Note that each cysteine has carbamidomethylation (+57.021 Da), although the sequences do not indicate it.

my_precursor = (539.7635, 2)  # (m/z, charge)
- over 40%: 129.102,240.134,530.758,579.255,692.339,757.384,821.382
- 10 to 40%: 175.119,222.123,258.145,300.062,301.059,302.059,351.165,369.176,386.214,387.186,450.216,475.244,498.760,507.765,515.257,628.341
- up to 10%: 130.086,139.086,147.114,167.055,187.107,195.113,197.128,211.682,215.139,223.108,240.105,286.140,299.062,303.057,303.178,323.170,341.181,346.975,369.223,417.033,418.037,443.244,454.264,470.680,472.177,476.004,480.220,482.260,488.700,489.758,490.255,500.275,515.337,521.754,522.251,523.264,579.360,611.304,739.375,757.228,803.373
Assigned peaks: 175.12 y1, 240.13 b2-H2O, 258.15 b2, 303.18 y2, 369.18 b3-H2O, 386.21 y3-CH4SO, 387.19 b3, 443.24 y7-CH4SO^2, 450.22 y3, 475.24 y7^2, 482.26 b4-H2O, 500.28 b4, 507.77 precursor-CH4SO^2, 515.26 y4-CH4SO, 530.76 precursor-H2O^2, 579.26 y4, 611.30 b5-H2O, 628.34 y5-CH4SO, 692.34 y5, 757.38 y6-CH4SO, 803.37 y6-H2O, 821.38 y6
Ranked matches:
1. EKEIEM(+15.99)QR [0.99]
Mods: oxidation on M6 | Formula: C43H75N13O17S | Theoretical neutral mass: 1077.5125 Da | Precursor error: -0.0 ppm | Explained intensity: 65% | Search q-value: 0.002

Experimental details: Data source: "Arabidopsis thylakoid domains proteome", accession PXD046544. Sample origin: Arabidopsis thaliana. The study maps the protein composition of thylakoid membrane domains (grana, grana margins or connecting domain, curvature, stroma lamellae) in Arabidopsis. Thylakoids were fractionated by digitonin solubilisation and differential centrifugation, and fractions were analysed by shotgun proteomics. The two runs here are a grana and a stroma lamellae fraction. Experimental condition: strain: Col-0; genotype: wild type; material: thylakoid stroma lamellae fraction. Digestion: trypsin. Note that the data were acquired on Q Exactive with HCD fragmentation.